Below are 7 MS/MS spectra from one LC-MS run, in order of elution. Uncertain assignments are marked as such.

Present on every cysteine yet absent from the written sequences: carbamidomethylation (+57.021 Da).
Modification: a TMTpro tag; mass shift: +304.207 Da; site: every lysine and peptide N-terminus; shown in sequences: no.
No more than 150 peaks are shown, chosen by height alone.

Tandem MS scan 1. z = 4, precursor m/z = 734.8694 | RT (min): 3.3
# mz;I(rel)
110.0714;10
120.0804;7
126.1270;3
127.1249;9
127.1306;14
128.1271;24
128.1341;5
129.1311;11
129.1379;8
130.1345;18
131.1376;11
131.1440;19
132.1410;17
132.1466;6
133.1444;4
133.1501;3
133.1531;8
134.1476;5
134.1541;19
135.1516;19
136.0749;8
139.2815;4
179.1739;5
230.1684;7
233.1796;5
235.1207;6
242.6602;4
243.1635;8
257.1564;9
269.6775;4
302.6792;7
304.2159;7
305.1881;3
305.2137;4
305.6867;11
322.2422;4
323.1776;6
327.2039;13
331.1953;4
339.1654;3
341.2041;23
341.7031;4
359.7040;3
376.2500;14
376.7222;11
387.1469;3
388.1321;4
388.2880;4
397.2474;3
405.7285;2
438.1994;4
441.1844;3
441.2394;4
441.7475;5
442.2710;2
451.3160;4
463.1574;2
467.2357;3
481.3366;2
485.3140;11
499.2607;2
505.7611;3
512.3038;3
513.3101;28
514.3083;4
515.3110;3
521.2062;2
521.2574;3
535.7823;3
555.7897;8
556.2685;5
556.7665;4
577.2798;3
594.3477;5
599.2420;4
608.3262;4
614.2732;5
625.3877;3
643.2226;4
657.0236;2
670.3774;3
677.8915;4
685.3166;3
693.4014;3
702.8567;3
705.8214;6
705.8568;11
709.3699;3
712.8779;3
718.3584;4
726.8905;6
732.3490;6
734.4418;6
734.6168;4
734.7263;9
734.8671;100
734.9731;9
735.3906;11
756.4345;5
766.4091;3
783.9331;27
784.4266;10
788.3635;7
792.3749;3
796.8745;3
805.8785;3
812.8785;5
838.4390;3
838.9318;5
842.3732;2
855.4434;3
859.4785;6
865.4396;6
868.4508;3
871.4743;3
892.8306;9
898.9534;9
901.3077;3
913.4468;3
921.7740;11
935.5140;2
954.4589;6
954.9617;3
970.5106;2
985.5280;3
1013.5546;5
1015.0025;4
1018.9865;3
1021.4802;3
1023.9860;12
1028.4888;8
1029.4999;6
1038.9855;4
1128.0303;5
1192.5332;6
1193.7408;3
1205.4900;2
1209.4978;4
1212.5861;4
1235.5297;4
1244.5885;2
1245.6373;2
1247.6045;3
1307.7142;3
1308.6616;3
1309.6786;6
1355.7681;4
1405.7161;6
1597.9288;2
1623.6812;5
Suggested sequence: AHPAAEEEDDPDRPIEFSSSK isolated at M+1 (prob. 0.99)
Ions assigned:
ion	m/z
imm H	110.07
imm F	120.08
reporter ion	126.13
reporter ion	127.12
reporter ion	127.13
reporter ion	128.13
reporter ion	128.13
reporter ion	129.13
reporter ion	129.14
reporter ion	130.13
reporter ion	131.14
reporter ion	131.14
reporter ion	132.14
reporter ion	132.15
reporter ion	133.14
reporter ion	133.15
reporter ion	133.15
reporter ion	134.15
reporter ion	134.15
reporter ion	135.15
b2^2	257.16
y2^2	269.68
intact tag	305.21
b3^2	305.69
b4^2	341.20
b4^2 13C	341.70
b1	376.25
b5^2	376.72
EEE internal	388.13
b6^2	441.24
y1	451.32
a2	485.31
b7^2	505.76
b2	513.31
b2 13C	514.31
y3	625.39
y9^2	677.89
b10^2	685.32
y10-NH3^2	726.89
precursor^4	734.62
precursor^4 13C	734.87
y11^2	783.93
y5	859.48
y13^2	898.95
y14-H2O^2	954.46
y14-H2O^2 13C	954.96
y6-H2O	970.51
y15-H2O^2	1018.99
b16^2	1038.99
y17^2	1128.03

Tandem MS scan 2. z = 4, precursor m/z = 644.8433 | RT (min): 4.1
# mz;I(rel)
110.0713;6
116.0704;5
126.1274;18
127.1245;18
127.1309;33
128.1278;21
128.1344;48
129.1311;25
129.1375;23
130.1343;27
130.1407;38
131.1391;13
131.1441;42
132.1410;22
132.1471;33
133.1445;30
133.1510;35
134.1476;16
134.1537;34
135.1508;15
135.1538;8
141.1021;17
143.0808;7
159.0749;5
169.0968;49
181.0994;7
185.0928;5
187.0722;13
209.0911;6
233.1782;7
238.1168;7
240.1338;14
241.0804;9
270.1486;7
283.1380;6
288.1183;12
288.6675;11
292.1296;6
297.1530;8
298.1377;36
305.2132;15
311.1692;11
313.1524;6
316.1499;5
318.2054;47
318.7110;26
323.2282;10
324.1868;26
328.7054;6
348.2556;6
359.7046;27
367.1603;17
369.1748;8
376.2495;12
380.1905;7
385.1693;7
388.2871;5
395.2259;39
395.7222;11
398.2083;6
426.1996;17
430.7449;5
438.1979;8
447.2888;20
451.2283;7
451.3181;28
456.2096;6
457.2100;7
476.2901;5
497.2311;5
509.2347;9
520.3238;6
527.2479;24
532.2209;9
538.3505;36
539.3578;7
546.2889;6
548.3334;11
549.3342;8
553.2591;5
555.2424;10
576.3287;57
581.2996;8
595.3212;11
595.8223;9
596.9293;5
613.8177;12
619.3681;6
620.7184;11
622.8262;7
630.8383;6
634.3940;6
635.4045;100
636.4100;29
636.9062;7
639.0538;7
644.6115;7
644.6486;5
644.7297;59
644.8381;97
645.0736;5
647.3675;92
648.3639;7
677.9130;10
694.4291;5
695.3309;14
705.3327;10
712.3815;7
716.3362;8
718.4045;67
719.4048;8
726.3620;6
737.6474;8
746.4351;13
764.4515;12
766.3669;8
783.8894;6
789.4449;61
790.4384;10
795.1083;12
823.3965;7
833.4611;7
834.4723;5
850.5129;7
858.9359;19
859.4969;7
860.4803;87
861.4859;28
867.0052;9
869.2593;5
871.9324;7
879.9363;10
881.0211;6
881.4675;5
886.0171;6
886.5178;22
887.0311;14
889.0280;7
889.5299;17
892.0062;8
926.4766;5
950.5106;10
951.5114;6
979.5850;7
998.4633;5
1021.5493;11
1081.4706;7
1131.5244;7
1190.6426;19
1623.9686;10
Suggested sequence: AAEAAAAPAESAAPAAGEEPSK isolated at M+1 (prob. 0.99)
Ions assigned:
ion	m/z
reporter ion	126.13
reporter ion	127.12
reporter ion	127.13
reporter ion	128.13
reporter ion	128.13
reporter ion	129.13
reporter ion	129.14
reporter ion	130.13
reporter ion	130.14
reporter ion	131.14
reporter ion	131.14
reporter ion	132.14
reporter ion	132.15
reporter ion	133.14
reporter ion	133.15
reporter ion	134.15
reporter ion	134.15
reporter ion	135.15
reporter ion	135.15
AP-CO internal	141.10
AA internal	143.08
SA internal	159.07
AP internal	169.10
PS internal	185.09
GE internal	187.07
AAP internal	240.13
AES internal	288.12
PAAG internal	297.15
PAE internal	298.14
intact tag	305.21
AAAP internal	311.17
y3^2	318.21
a1	348.26
APAE internal	369.17
b1	376.25
PAES internal	385.17
PAAGE internal	426.20
b2	447.29
y1	451.32
PAESA internal	456.21
PAESAA internal	527.25
y2	538.35
y2 13C	539.36
a3	548.33
a3 13C	549.33
PAAGEE internal	555.24
b3	576.33
y9^2	595.32
y9^2 13C	595.82
a4	619.37
y10^2	630.84
y3	635.40
y3 13C	636.41
b4	647.37
b5	718.40
b5 13C	719.40
y4-H2O	746.44
y4	764.45
b6	789.44
b7	860.48
b7 13C	861.49
y6	950.51
y6 13C	951.51
y7	1021.55

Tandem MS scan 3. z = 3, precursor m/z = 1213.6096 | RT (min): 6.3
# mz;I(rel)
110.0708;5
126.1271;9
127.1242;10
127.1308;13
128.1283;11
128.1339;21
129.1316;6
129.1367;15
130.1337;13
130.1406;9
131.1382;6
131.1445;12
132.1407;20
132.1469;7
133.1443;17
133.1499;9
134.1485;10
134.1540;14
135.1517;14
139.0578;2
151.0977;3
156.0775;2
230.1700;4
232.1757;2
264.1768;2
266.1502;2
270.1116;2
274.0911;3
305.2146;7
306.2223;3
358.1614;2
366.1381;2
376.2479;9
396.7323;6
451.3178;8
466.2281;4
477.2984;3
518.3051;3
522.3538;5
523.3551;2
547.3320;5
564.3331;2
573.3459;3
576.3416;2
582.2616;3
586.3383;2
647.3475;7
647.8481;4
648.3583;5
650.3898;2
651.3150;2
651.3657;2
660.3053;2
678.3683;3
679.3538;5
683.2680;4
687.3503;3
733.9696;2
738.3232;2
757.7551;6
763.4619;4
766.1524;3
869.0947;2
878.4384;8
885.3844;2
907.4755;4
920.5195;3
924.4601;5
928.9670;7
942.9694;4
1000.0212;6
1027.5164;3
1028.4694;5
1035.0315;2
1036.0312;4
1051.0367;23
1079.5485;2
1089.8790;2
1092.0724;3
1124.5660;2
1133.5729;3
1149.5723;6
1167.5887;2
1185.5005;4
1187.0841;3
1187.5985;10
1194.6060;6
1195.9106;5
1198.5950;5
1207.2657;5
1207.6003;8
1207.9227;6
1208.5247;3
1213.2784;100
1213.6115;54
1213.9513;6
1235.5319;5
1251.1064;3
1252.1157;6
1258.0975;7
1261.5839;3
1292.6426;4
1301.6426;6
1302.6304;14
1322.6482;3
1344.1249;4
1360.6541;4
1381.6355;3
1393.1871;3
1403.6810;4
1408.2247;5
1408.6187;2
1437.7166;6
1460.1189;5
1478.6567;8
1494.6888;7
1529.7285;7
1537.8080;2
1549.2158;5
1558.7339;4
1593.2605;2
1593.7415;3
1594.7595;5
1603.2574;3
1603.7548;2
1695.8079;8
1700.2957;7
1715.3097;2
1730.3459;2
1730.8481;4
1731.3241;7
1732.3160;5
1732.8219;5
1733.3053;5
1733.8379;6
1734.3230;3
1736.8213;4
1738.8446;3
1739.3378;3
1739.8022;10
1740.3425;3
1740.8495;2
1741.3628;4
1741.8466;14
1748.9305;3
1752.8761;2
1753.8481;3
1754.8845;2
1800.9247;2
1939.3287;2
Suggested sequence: ASTNIQDTEGNTPLHLACDEERVEEAK isolated at M+3 (prob. 0.50); alternatively ASTN(deam)IQDTEGNTPLHLACDEERVEEAK isolated at M+2 (prob. 0.15); alternatively something else (prob. 0.35)
The 1 Da shift has two readings: isotope or deamidation.
Ions assigned (first sequence):
ion	m/z
imm H	110.07
reporter ion	126.13
reporter ion	127.12
reporter ion	127.13
reporter ion	128.13
reporter ion	128.13
reporter ion	129.13
reporter ion	129.14
reporter ion	130.13
reporter ion	130.14
reporter ion	131.14
reporter ion	131.14
reporter ion	132.14
reporter ion	132.15
reporter ion	133.14
reporter ion	133.15
reporter ion	134.15
reporter ion	134.15
reporter ion	135.15
intact tag	305.21
b1	376.25
y1	451.32
y6^2	518.31
y2	522.35
y2 13C	523.36
b3	564.33
y8^2	647.35
y8^2 13C	647.85
b4	678.37
y17-NH3^2	1149.57
y19^2	1251.11
y20-H2O^2	1292.64
y20^2	1301.64
b25-NH3^2	1549.22
b26^2	1593.26
y12	1752.88

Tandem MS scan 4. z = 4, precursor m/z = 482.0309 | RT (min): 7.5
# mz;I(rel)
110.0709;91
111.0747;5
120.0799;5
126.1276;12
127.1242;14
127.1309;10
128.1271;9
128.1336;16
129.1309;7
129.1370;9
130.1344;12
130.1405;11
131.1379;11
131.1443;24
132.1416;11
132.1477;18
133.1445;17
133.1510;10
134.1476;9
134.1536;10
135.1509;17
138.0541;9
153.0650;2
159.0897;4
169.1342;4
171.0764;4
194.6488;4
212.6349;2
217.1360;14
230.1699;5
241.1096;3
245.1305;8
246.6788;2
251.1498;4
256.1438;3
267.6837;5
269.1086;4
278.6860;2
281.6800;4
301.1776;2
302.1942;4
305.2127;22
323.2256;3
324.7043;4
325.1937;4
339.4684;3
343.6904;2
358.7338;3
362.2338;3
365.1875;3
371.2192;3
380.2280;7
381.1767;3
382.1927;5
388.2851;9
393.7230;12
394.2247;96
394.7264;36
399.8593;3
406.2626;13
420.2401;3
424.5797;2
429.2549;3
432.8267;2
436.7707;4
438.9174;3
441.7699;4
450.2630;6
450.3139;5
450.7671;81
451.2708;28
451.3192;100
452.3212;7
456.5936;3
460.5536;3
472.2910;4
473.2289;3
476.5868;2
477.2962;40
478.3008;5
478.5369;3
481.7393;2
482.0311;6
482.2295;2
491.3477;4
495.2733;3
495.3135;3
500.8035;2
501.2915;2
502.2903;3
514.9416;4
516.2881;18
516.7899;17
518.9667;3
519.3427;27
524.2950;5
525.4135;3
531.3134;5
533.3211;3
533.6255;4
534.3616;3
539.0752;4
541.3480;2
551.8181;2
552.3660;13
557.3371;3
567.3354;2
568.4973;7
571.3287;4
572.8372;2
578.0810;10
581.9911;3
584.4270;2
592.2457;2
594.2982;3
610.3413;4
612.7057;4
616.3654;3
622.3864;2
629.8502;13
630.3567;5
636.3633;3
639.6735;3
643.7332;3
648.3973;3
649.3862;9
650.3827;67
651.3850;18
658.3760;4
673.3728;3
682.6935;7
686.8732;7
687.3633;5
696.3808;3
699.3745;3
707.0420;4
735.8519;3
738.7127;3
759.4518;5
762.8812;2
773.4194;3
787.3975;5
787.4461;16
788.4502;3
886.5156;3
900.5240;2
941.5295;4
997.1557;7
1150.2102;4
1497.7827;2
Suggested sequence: TIMHLMINNTK isolated at M+1 (prob. 0.99)
Ions assigned:
ion	m/z
imm H	110.07
imm H 13C	111.07
reporter ion	126.13
reporter ion	127.12
reporter ion	127.13
reporter ion	128.13
reporter ion	128.13
reporter ion	129.13
reporter ion	129.14
reporter ion	130.13
reporter ion	130.14
reporter ion	131.14
reporter ion	131.14
reporter ion	132.14
reporter ion	132.15
reporter ion	133.14
reporter ion	133.15
reporter ion	134.15
reporter ion	134.15
reporter ion	135.15
IM-CO internal	217.14
IM internal	245.13
HL internal	251.15
y2-H2O^2	267.68
intact tag	305.21
y3-H2O^2	324.70
y3-NH3^2	325.19
IMH internal	382.19
b4^2	394.22
b4^2 13C	394.73
b1	406.26
b5^2	450.77
b5^2 13C	451.27
y1	451.32
y1 13C	452.32
a2	491.35
IMHL internal	495.27
b6^2	516.29
b6^2 13C	516.79
b2	519.34
y2-H2O	534.36
y2	552.37
a3	622.39
b8^2	629.85
b8^2 13C	630.36
y3-H2O	648.40
y3-NH3	649.39
b3	650.38
b3 13C	651.39
b9^2	686.87
a4	759.45
b4	787.45
b4 13C	788.45
b5	900.52

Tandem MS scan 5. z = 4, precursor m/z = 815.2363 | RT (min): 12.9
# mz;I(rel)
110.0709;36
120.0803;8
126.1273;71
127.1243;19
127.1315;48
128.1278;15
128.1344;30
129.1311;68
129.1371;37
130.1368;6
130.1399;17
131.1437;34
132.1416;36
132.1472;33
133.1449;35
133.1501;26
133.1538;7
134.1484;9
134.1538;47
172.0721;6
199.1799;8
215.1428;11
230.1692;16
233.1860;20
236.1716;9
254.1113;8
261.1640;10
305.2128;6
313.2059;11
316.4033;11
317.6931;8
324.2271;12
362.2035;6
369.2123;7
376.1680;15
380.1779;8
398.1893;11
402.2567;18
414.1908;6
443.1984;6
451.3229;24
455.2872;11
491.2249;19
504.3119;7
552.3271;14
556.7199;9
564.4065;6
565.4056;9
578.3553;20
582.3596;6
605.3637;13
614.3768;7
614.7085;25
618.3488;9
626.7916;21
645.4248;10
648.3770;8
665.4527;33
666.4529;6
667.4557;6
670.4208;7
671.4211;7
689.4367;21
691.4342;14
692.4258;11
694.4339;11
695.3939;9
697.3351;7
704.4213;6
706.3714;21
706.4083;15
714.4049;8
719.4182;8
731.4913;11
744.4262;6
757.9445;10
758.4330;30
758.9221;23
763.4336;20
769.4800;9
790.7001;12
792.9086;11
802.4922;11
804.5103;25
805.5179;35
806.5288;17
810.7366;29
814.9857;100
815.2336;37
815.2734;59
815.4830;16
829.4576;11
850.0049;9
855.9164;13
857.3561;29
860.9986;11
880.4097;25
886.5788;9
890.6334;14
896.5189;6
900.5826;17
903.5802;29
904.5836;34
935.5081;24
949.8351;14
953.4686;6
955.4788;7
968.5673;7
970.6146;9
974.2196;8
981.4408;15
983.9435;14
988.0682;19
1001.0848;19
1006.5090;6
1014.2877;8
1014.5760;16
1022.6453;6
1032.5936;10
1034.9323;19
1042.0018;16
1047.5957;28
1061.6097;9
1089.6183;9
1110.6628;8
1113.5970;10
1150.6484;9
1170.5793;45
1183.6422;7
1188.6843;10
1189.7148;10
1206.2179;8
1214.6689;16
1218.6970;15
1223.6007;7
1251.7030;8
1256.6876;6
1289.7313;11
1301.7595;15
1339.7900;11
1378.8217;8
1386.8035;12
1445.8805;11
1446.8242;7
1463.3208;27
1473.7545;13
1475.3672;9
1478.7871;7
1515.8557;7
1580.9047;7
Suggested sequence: SVSLIVFLTDGKPTVGETHTLK isolated at M+3 (prob. 0.99)
Ions assigned:
ion	m/z
imm H	110.07
imm F	120.08
reporter ion	126.13
reporter ion	127.12
reporter ion	127.13
reporter ion	128.13
reporter ion	128.13
reporter ion	129.13
reporter ion	129.14
reporter ion	130.14
reporter ion	130.14
reporter ion	131.14
reporter ion	132.14
reporter ion	132.15
reporter ion	133.14
reporter ion	133.15
reporter ion	133.15
reporter ion	134.15
reporter ion	134.15
intact tag	305.21
y3-H2O^2	324.23
y1	451.32
y2	564.41
y2 13C	565.41
b3	578.36
y3	665.45
y3 13C	666.45
y3 13C2	667.46
b4	691.43
y4	802.49
b5	804.51
b5 13C	805.52
b6	903.58
b6 13C	904.58
y6-H2O	1014.58
y6	1032.59
y7	1089.62
y8	1188.68
b18-NH3^2	1218.70
y9	1289.73
y10	1386.80

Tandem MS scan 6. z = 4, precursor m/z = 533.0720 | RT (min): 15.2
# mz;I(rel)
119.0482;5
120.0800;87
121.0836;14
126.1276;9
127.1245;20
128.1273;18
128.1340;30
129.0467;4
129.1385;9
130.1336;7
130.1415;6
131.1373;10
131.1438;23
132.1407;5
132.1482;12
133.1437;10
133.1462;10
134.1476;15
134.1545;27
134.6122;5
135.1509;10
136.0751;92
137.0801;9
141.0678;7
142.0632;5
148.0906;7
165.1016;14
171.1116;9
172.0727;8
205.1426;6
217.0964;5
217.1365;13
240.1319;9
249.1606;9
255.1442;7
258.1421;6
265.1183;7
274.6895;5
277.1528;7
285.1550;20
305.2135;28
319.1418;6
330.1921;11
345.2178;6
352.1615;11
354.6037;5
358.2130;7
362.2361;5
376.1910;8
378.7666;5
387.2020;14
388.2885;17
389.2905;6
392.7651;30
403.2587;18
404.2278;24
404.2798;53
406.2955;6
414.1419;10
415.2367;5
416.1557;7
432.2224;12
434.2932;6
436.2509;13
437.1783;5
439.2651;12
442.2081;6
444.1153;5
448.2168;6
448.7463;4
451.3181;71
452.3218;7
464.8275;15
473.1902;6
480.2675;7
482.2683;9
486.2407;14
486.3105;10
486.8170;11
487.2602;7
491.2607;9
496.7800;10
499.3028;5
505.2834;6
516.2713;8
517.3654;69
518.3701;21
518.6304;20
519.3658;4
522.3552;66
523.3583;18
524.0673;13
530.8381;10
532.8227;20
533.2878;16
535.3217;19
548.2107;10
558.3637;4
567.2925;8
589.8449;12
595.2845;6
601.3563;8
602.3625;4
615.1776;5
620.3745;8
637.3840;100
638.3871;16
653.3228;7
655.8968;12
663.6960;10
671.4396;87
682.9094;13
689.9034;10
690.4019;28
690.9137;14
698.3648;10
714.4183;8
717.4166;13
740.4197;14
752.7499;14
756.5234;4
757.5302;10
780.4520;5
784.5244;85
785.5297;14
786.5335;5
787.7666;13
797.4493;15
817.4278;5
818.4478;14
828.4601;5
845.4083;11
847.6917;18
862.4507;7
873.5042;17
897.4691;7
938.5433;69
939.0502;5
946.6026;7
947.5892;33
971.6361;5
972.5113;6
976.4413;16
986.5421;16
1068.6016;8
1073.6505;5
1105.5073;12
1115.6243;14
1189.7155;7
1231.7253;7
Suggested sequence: VLPGLYLGNFIDAK isolated at M+1 (prob. 0.99)
Ions assigned:
ion	m/z
imm F	120.08
imm F 13C	121.08
reporter ion	126.13
reporter ion	127.12
reporter ion	128.13
reporter ion	128.13
reporter ion	129.14
reporter ion	130.13
reporter ion	130.14
reporter ion	131.14
reporter ion	131.14
reporter ion	132.14
reporter ion	132.15
reporter ion	133.14
reporter ion	133.15
reporter ion	134.15
reporter ion	134.15
reporter ion	135.15
imm Y	136.08
imm Y 13C	137.08
GL internal	171.11
GN internal	172.07
LY-CO internal	249.16
LY internal	277.15
LGN internal	285.16
intact tag	305.21
GNF internal	319.14
b1	404.28
LGNF internal	432.22
y1-NH3	434.29
YLGN internal	448.22
y1	451.32
y1 13C	452.32
b2	517.37
b2 13C	518.37
y2	522.36
y2 13C	523.36
precursor^4	532.82
y3	637.38
y3 13C	638.39
b4	671.44
a5	756.52
a5 13C	757.53
b5	784.52
b5 13C	785.53
b5 13C2	786.53
y12-H2O^2	797.45
b6	947.59
y7	1068.60
b9	1231.73

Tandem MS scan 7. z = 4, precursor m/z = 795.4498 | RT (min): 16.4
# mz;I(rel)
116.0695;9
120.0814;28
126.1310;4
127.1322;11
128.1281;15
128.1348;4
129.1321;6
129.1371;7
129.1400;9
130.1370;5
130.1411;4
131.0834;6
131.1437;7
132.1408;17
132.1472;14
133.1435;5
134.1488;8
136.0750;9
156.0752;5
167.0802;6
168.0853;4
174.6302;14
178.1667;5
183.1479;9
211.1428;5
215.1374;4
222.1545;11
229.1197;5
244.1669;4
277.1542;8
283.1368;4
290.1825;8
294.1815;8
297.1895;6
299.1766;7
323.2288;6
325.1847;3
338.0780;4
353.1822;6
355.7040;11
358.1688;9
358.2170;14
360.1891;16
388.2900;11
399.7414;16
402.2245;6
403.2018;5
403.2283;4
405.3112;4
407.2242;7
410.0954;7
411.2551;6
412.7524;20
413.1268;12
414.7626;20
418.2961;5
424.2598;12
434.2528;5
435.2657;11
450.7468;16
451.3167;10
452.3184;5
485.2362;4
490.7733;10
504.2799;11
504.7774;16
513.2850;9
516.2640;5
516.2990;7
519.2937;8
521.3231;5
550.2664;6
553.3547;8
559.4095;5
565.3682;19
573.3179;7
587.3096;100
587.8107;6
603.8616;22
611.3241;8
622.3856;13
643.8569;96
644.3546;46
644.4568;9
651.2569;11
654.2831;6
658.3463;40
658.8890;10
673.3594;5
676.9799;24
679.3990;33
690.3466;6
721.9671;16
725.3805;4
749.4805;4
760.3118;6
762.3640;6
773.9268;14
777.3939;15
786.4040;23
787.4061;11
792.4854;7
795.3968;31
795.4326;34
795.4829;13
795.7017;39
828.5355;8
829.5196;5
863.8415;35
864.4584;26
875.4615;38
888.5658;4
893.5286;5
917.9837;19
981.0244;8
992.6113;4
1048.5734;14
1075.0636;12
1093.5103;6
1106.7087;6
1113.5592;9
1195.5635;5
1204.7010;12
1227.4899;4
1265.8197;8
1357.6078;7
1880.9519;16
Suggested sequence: ESHPATVFILFSDLNPLVTLGGNK isolated at M+1 (prob. 0.98)
Ions assigned:
ion	m/z
imm F	120.08
reporter ion	126.13
reporter ion	127.13
reporter ion	128.13
reporter ion	128.13
reporter ion	129.13
reporter ion	129.14
reporter ion	129.14
reporter ion	130.14
reporter ion	130.14
reporter ion	131.14
reporter ion	132.14
reporter ion	132.15
reporter ion	133.14
reporter ion	134.15
LNP internal	325.18
PLVT internal	411.26
b1	434.25
y1	451.32
y1 13C	452.32
b7-H2O^2	504.78
y8^2	553.35
y2	565.37
b8^2	587.31
b8^2 13C	587.81
y3	622.39
b9^2	643.86
b9^2 13C	644.35
b3	658.35
y10^2	658.89
y4	679.40
b11^2	773.93
y5	792.49
y6	893.53
y7	992.61

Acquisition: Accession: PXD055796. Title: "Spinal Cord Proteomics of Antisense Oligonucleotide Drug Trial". Source species: Homo sapiens. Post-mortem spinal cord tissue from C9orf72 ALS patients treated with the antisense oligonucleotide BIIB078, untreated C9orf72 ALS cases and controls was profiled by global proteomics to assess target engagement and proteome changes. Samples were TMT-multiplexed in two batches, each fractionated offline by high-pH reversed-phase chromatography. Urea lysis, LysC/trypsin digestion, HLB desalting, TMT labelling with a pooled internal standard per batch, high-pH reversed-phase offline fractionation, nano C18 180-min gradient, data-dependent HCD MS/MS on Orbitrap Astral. Conditions of this sample: run type: fraction series; material: spinal cord tissue; extract: high-pH reversed-phase peptide fraction; fraction: 43. Peptides were produced with trypsin as the protease. The spectra come from Orbitrap Astral, and fragmentation was by HCD.